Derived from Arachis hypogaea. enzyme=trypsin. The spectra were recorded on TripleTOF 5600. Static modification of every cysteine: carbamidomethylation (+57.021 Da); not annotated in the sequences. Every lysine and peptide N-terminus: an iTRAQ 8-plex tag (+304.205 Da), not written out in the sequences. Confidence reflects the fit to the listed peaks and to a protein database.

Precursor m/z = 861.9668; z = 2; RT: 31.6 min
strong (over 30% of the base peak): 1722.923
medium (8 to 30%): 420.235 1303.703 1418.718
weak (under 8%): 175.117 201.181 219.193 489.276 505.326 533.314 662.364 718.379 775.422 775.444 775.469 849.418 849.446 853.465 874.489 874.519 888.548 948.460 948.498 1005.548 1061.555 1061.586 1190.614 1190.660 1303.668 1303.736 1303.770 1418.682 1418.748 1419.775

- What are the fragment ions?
  175.12 (y1 +R), 489.28 (y5), 718.38 (y7 +TQ), 849.42 (y8 +M), 948.50 (y9 +V), 1061.59 (y10 +L), 1190.61 (y11 +E), 1303.70 (y12 +I), 420.24 (b1 +D), 533.31 (b2 +I), 662.36 (b3 +E), 775.44 (b4 +L), 874.52 (b5 +V), 1005.55 (b6 +M), 505.33 (a2), 853.47 (parent-NH3^2), 1722.92 (parent)

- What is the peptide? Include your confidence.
  DIELVMTQAGVSR
Estimated confidence: 99%
Other contenders: -

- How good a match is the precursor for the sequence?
  That is an error of -5.7 ppm, since the calculated m/z is 861.9717.

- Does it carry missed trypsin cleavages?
  The peptide contains none.

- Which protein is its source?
  NAC-A/B domain-containing protein (Ahy_B10g106287, A0A444XAE3), residues 204 to 216; number of other genes with the same peptide: 2.

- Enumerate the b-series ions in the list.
  b1, b2, b3, b4, b5 and b6.